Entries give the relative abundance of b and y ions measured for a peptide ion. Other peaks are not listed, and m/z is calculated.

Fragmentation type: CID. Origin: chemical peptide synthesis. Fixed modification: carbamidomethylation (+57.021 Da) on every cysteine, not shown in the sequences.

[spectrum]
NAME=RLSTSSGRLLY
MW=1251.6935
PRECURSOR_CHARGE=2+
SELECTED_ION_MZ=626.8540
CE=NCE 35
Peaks
182.081/1 [y1] 270.192/1 [b2] 295.165/3 [y2] 357.224/1 [b3] 423.233/34 [b8++]
458.272/4 [b4] 479.775/13 [b9++] 492.261/1 [y9++] 536.317/26 [b10++] 545.304/100 [b5]
632.336/2 [b6] 689.358/5 [b7] 708.404/3 [y6] 795.436/4 [y7] 896.484/4 [y8]
983.516/9 [y9] 1096.600/9 [y10]

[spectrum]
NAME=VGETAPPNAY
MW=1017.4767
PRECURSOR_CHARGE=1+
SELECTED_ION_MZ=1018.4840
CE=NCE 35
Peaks
464.214/3 [y4] 561.267/100 [y5] 632.304/5 [y6] 766.373/3 [b8] 837.410/13 [b9]

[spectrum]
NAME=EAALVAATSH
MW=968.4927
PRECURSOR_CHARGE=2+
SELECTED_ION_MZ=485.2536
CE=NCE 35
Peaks
156.077/12 [y1] 201.087/8 [b2] 243.109/16 [y2] 272.124/8 [b3] 293.153/2 [y6++]
344.156/33 [y3] 349.695/4 [y7++] 385.208/24 [b4] 415.194/42 [y4] 420.732/8 [y9++]
555.314/11 [b6] 585.299/100 [y6] 626.351/10 [b7] 698.383/14 [y7] 727.398/7 [b8]
769.420/22 [y8] 840.457/2 [y9]

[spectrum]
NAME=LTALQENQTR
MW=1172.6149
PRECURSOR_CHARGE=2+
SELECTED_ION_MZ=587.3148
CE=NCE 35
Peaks
175.119/3 [y1] 215.139/9 [b2] 276.167/18 [y2] 286.176/13 [b3] 388.188/10 [y6++]
399.260/18 [b4] 404.225/10 [y3] 444.730/9 [y7++] 480.249/33 [y8++] 518.268/36 [y4]
527.319/20 [b5] 530.773/17 [y9++] 647.311/72 [y5] 656.361/10 [b6] 770.404/4 [b7]
775.369/100 [y6] 888.453/34 [y7] 898.463/10 [b8] 959.490/45 [y8] 999.511/6 [b9]
1060.538/2 [y9]